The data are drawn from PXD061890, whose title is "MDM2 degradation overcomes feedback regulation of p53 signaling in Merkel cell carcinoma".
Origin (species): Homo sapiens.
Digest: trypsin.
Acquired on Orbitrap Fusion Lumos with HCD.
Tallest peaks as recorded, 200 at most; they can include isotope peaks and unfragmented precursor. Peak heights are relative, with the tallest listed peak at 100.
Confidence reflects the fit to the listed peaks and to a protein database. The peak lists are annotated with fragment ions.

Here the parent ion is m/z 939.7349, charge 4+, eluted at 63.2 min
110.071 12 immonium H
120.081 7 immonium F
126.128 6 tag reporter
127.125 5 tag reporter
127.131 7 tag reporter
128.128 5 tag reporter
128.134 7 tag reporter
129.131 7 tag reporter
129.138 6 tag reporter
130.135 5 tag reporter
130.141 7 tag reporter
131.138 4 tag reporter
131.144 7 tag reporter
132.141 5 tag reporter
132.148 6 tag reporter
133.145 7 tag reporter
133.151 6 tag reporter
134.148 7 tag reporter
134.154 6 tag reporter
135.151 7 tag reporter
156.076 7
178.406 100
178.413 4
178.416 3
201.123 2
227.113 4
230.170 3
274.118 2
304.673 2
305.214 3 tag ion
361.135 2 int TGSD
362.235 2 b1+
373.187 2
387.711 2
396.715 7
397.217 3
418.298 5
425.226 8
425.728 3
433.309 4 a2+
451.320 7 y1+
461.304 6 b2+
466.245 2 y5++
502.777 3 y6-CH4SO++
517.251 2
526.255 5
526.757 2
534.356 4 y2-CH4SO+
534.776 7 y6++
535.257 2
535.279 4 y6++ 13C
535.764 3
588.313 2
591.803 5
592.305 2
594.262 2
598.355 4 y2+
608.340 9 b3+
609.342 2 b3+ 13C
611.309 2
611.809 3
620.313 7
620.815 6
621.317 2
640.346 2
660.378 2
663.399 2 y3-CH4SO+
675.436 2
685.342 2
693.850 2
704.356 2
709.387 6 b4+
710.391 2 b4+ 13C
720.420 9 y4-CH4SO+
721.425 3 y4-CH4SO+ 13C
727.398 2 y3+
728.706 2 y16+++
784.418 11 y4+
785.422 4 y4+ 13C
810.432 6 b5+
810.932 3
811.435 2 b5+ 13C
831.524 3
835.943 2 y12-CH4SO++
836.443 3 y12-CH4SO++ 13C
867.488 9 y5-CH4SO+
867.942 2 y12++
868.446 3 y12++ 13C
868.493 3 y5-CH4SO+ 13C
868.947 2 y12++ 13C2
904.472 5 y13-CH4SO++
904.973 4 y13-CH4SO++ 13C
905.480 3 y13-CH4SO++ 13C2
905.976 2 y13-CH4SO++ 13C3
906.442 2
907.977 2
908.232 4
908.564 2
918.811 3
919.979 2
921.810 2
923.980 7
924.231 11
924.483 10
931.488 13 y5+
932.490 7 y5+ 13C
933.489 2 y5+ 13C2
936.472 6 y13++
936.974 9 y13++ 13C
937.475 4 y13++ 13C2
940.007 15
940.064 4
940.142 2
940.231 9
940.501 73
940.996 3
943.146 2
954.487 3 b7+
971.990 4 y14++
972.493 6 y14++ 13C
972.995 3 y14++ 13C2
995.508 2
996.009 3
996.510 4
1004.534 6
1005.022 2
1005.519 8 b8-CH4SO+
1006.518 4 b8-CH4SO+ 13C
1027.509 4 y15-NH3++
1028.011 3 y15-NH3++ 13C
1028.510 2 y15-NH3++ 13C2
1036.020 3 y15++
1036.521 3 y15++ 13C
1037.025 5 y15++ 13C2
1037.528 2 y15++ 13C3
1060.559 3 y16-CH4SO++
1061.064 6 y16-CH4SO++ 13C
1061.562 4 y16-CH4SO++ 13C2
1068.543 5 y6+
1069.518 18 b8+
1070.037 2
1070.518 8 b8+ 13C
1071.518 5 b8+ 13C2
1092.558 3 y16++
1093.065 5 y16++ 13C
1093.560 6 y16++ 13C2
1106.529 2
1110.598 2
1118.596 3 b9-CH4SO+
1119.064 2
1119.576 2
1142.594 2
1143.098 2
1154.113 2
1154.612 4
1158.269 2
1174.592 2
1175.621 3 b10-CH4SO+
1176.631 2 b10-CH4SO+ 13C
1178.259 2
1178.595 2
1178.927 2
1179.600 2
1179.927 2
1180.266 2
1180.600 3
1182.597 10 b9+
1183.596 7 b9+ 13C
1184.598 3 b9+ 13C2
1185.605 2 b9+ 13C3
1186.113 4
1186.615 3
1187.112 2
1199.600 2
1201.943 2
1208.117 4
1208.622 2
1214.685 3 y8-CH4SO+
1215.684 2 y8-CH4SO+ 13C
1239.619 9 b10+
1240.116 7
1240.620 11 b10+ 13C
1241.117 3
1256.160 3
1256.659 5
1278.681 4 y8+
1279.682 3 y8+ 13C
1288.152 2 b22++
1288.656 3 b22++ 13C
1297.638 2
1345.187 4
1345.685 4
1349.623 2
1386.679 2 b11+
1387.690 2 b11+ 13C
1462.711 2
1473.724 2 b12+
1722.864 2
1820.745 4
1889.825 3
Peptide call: (tmtpro)-GVM(ox)TTGSDIGFSVIQAHDVQNPLHFGEM(ox)K(tmtpro) (0.99)
Modified residues: a TMTpro tag on the N-terminus, oxidation on M3, oxidation on M28 and a TMTpro tag on K29
Molecular formula: C152[13C]14H261N39[15N]4O51S2
Calculated mass: 3754.8944 Da
Error: +4.3 ppm
Matched intensity: 51%
Bond coverage: 24 of 28
From protein: Nuclear pore membrane glycoprotein 210 (NUP210, Q8TEM1)
Location: 501-529
Taxon: Homo sapiens
Order not shown by the fragments: G6-S7, D18-N21